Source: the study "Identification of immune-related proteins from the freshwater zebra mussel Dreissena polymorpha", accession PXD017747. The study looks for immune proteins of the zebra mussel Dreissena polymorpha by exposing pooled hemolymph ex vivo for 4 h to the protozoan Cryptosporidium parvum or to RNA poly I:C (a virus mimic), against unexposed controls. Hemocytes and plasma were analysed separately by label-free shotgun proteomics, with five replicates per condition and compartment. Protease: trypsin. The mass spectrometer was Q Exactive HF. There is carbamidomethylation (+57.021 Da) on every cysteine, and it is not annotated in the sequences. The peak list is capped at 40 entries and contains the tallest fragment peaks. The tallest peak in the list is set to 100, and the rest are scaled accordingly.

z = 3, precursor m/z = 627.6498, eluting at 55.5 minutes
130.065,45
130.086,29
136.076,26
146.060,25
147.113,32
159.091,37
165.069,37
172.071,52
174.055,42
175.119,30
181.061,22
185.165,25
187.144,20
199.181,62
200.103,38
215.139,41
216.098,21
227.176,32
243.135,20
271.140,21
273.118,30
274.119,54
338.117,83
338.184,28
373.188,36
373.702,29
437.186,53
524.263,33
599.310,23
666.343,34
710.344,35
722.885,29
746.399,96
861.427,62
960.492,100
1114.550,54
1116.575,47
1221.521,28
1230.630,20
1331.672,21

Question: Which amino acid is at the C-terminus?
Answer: It is lysine (K).

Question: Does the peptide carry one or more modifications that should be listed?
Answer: Yes. Modification list: oxidation on M1 and oxidation to kynurenine on W2.

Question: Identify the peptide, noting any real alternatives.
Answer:
1) M(+15.99)W(+3.99)VLTNGVVDSRPCVK [0.90]

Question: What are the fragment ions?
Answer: {"960.492": "y_8", "746.399": "y_6", "338.117": "b_2", "861.427": "y_7", "274.119": "b_2-CH4SO", "437.186": "b_3", "172.071": "internal-NG", "1116.575": "y_10", "215.139": "internal-LT", "159.091": "Imm-W", "373.188": "b_3-CH4SO", "666.343": "y_12^2+", "147.113": "y_1", "273.118": "internal-TNG", "130.086": "y_1-NH3", "722.885": "y_13^2+", "373.702": "y_6^2+", "271.140": "internal-NGV", "216.098": "internal-TN", "1331.672": "y_12", "1230.630": "y_11", "187.144": "internal-LT-CO"}

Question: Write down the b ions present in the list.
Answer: b2 and b3.

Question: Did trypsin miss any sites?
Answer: Zero.